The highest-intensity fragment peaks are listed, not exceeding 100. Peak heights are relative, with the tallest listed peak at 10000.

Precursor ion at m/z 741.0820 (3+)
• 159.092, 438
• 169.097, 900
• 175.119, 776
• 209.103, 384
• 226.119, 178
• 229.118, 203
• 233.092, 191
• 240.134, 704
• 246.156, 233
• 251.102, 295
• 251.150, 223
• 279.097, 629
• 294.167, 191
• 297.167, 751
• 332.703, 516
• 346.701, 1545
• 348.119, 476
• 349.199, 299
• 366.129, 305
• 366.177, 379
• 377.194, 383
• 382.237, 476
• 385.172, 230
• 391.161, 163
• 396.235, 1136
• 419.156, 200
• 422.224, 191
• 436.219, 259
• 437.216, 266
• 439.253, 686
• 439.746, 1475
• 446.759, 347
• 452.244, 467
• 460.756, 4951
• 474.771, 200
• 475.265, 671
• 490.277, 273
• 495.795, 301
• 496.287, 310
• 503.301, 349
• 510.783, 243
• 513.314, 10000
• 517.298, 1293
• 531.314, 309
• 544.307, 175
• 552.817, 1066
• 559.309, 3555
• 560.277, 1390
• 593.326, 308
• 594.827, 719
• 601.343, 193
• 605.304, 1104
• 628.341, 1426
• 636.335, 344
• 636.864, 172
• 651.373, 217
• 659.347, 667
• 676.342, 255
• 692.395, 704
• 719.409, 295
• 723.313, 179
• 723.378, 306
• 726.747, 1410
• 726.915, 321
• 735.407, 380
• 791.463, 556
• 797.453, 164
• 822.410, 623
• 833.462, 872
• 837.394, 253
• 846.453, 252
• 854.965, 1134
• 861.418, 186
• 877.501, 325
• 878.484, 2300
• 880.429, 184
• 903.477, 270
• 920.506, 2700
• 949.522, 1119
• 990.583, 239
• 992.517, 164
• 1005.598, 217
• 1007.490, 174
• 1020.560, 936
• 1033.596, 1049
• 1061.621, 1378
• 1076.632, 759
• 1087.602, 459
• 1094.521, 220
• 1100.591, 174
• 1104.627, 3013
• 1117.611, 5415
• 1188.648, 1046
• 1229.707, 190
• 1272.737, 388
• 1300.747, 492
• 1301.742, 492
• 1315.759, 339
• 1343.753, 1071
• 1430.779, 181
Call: RHQK[Carbamyl]VVEIAPAAHLDPQLR
Match probability: 0.90
Competing matches: nothing close
Chemical formula: C97H161N33O27; Theoretical neutral mass: 2220.2240 Da; Backbone bonds with an ion: 14 of 18; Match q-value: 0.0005; Source protein: Pyruvate carboxylase, mitochondrial (PC, P11498); Residues: 270-288; Species: Homo sapiens; Residues the ladder does not order: R1-H2, H13-L14, P16-L18
Fragment matches: 169.097 = int AP; 175.119 = y1+; 209.103 = int AH; 226.119 = int PQ; 229.118 = int VE; 240.134 = int APA; 251.150 = int HL; 294.167 = b2+; 297.167 = b4++; 346.701 = b5++; 366.177 = int HLD; 377.194 = int PAAH; 396.235 = b6++; 422.224 = b3+; 437.216 = int AHLD; 439.746 = y7++; 452.244 = b7-NH3++; 460.756 = b7++; 475.265 = y8++; 490.277 = int PAAHL; 496.287 = y4-NH3+; 510.783 = y9++; 513.314 = y4+; 517.298 = b8++; 544.307 = b9-NH3++; 552.817 = b9++; 559.309 = y10++; 593.326 = b4+; 594.827 = y11++; 601.343 = b10++; 605.304 = int PAAHLD; 628.341 = y5+; 636.864 = b11++; 651.373 = y12++; 692.395 = b5+; 735.407 = prec-NH3+++; 791.463 = b6+; 797.453 = b14++; 846.453 = b15-NH3++; 854.965 = b15++; 878.484 = y7+; 920.506 = b7+; 949.522 = y8+; 1005.598 = a8+; 1020.560 = y9+; 1033.596 = b8+; 1076.632 = a9+; 1087.602 = b9-NH3+; 1100.591 = y10-NH3+; 1104.627 = b9+; 1117.611 = y10+; 1188.648 = y11+; 1301.742 = y12+; 1315.759 = a12+; 1343.753 = b12+; 1430.779 = y13+

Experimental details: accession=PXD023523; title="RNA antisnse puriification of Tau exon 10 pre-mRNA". Sampled organism(s): Homo sapiens. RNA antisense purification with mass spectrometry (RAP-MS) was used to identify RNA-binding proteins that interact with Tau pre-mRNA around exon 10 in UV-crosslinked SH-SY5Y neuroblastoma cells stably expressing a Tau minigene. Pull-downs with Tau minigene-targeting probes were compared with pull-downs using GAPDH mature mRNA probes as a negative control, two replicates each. The protease used was trypsin. The peptide ions were fragmented by HCD; the mass spectrometer was Q Exactive HF.